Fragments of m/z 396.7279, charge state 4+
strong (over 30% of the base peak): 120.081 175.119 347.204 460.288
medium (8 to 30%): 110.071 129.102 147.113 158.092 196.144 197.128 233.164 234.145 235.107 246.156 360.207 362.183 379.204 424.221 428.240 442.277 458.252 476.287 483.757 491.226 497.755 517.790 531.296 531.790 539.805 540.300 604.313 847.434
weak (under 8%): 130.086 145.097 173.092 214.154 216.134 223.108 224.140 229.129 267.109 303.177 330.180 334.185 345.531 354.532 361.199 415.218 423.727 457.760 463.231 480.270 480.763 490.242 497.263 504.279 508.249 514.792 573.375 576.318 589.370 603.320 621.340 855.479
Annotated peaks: {"175.119": "y1+", "246.156": "y2+", "347.204": "y3+", "460.288": "y4+", "573.375": "y5+", "379.204": "b3+", "508.249": "b4+", "621.340": "b5+", "158.092": "y1-NH3+", "229.129": "y2-NH3+", "330.180": "y3-NH3+", "442.277": "y4-H2O+", "224.140": "b2-H2O+", "361.199": "b3-H2O+", "362.183": "b3-NH3+", "490.242": "b4-H2O+", "491.226": "b4-NH3+", "603.320": "b5-H2O+", "604.313": "b5-NH3+", "847.434": "b7-NH3+", "423.727": "b7-H2O++", "424.221": "b7-NH3++", "497.263": "b8-H2O++", "497.755": "b8-NH3++", "214.154": "a2+", "145.097": "internal TA-CO", "173.092": "internal TA", "267.109": "internal HE", "504.279": "internal IKDF", "110.071": "imm H", "120.081": "imm F"}
Possible peptides: {"QIHEIKDFLLTAR": "99%"}
PTMs: none | Molecular formula: C72H118N20O20 | Calculated monoisotopic mass: 1582.8831 Da | Precursor error: -0.4 ppm | Intensity explained: 59% | Backbone bonds with an ion: 8 of 12 | Measured neutral mass: 1582.882 Da

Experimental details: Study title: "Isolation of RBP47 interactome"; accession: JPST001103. Sample from Arabidopsis thaliana. Recorded for this sample: material: leaf; extract: anti-GFP immunoprecipitate, on-bead tryptic digest. Proteolysis was carried out with trypsin. Acquisition instrument: LTQ Orbitrap.